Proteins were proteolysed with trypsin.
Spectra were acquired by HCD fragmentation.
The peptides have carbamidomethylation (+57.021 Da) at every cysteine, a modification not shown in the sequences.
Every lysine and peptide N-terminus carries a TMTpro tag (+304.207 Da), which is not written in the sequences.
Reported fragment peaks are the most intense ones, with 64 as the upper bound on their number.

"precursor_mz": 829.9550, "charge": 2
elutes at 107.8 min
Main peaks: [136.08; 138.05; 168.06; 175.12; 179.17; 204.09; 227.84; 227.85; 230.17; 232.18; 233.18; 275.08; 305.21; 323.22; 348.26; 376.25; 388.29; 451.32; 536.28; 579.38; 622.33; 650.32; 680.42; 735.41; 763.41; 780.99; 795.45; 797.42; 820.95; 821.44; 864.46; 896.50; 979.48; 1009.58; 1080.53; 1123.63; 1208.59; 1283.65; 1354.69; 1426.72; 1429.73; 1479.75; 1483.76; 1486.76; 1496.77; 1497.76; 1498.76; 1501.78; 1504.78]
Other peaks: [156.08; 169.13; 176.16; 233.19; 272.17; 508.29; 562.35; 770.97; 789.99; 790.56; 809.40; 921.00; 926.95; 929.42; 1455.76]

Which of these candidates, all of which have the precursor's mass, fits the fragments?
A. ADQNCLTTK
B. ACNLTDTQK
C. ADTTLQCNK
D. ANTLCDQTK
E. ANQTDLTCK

Answer: B

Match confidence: confident, 99%
Labelled peaks: b6 979.48; y3 680.42; b3 650.32; y1 451.32; b4 763.41; b1 376.25; intact tag 305.21; y5 896.50; precursor-NH3++ 821.44; y8 1283.65; y4 795.45; y2 579.38; b7 1080.53; b5 864.46; b8 1208.59; a1 348.26; precursor-H2O++ 820.95; a3 622.33; b2 536.28; y7 1123.63; a4 735.41; y6 1009.58; int. CN 275.08; a2 508.29; y2-NH3 562.35